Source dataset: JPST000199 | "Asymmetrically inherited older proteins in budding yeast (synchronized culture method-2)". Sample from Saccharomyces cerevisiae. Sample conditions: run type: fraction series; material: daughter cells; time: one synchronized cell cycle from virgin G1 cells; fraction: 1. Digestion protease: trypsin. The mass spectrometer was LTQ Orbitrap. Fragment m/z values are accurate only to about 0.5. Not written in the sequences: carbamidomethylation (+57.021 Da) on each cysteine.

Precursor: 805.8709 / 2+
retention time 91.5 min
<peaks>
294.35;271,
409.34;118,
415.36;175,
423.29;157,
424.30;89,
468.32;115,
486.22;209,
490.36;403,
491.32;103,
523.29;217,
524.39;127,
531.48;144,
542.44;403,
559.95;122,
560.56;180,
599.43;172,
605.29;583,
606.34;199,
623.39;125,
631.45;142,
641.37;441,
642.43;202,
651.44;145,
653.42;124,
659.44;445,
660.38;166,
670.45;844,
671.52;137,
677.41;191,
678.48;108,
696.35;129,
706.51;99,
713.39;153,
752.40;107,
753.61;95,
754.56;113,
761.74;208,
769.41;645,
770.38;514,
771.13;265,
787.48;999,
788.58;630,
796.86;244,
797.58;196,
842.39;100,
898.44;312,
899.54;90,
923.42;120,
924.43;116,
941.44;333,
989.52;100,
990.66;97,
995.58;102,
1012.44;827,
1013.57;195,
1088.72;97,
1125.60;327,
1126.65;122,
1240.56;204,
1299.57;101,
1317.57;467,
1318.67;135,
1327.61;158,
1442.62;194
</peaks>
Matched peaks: {"294.35": "y2 +FK", "409.34": "y3 +D", "523.29": "y4 +N", "670.45": "y5 +F", "769.41": "y6 +V", "898.44": "y7 +E", "1012.44": "y8 +N", "1125.60": "y9 +I", "1240.56": "y10 +D", "1327.61": "y11 +S", "1442.62": "y12 +D", "486.22": "b5", "599.43": "b6 +I", "713.39": "b7 +N", "842.39": "b8 +E", "941.44": "b9 +V", "1317.57": "b12 +FND", "752.40": "y6-NH3", "696.35": "b7-NH3", "923.42": "b9-H2O", "1299.57": "b12-H2O", "796.86": "prec-H2O²⁺", "671.52": "y5 13C", "899.54": "y7 13C", "1013.57": "y8 13C", "1126.65": "y9 13C", "1318.67": "b12 13C"}
Interpretation: APDSDINEVFNDFK
Estimated probability: 99%
Chemical formula: C71H103N17O26
Precursor error: +0.8 ppm
Explained intensity: 45%
Bonds covered: 11 of 13
Observed mass: 1609.727 Da